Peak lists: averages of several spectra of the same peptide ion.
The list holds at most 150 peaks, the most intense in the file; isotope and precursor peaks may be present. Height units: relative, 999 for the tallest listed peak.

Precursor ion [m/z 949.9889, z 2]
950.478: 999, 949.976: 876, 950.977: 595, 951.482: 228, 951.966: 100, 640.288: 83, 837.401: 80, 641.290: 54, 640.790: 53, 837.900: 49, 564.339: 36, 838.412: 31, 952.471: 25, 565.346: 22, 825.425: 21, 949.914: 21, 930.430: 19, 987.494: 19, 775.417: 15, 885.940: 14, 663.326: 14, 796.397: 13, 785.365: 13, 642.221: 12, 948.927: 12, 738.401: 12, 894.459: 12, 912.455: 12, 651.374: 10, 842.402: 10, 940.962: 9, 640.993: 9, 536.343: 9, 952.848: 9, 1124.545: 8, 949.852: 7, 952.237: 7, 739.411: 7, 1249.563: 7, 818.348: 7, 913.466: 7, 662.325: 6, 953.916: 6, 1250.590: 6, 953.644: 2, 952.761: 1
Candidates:
- PKPAAVSSSSPDISDELAK, 90%
Modified residues: none | Elemental formula: C81H135N21O31 | Matched intensity: 86% | Bond coverage: 8 of 18 | Residues whose order the peaks leave open: P1-K2, P3-V6, P11-D12, S14-K19
Interpreted peaks: 536.343: a6; 564.339: b6; 565.346: b6 13C; 651.374: b7; 662.325: y6; 738.401: b8; 739.411: b8 13C; 775.417: y7; 825.425: b9; 837.401: y17++; 837.900: y17++ 13C; 838.412: y17++ 13C2; 894.459: b10-H2O; 912.455: b10; 913.466: b10 13C; 940.962: precursor-H2O++; 949.976: precursor++; 950.478: precursor++ 13C; 950.977: precursor++ 13C2; 951.482: precursor++ 13C3; 987.494: y9; 1124.545: b12

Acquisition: Sampled organism(s): Zea mays. The spectra were recorded with CID fragmentation.